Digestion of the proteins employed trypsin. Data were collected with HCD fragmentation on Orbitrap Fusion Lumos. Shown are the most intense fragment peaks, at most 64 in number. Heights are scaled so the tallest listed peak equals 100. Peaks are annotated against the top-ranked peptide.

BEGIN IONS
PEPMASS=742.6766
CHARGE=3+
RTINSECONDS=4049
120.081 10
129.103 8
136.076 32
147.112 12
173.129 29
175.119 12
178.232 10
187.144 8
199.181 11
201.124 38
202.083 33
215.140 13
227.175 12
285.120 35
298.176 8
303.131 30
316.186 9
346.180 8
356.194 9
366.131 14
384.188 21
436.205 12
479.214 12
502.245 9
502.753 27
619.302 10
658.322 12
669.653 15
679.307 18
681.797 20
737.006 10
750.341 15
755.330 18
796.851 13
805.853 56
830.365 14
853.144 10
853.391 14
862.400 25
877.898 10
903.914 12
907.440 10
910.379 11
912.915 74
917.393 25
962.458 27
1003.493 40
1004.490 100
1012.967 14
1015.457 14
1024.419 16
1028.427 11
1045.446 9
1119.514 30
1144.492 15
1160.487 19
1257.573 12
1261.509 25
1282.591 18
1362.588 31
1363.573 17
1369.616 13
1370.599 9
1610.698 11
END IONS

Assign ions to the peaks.
147.112 y1, 658.322 y5, 830.365 y7, 917.393 y8, 1045.446 y9, 1160.487 y10, 1261.509 y11, 1362.588 y12, 681.797 y12^2, 755.330 y13^2, 1610.698 y14, 805.853 y14^2, 862.400 y15^2, 912.915 y16^2, 962.458 y17^2, 1012.967 y18^2, 202.083 b2, 303.131 b3, 853.391 b16^2, 129.103 y1-H2O, 1028.427 y9-NH3, 796.851 y14-H2O^2, 903.914 y16-H2O^2, 285.120 b3-H2O, 384.188 b4-H2O, 910.379 b17-NH3^2, 737.006 precursor-NH3^3, 173.129 int(TV-CO), 187.144 int(TI-CO), 201.124 int(TV), 215.140 int(TI), 298.176 int(TIT-H2O), 316.186 int(TIT), 120.081 imm. F

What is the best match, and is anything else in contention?
1) SNTVTITFTTDQSGDHMGWK, firm, 99%

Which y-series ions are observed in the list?
y1, y5, y7, y8, y9, y10, y11, y12, y13, y14, y15, y16, y17 and y18.

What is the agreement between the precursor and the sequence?
We calculate m/z 742.6759, so the error is +0.9 ppm.

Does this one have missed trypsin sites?
There are none.

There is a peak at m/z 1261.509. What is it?
The m/z 1261.509 peak is y11, meaning the last 11 residues (TDQSGDHMGWK), charge 1+.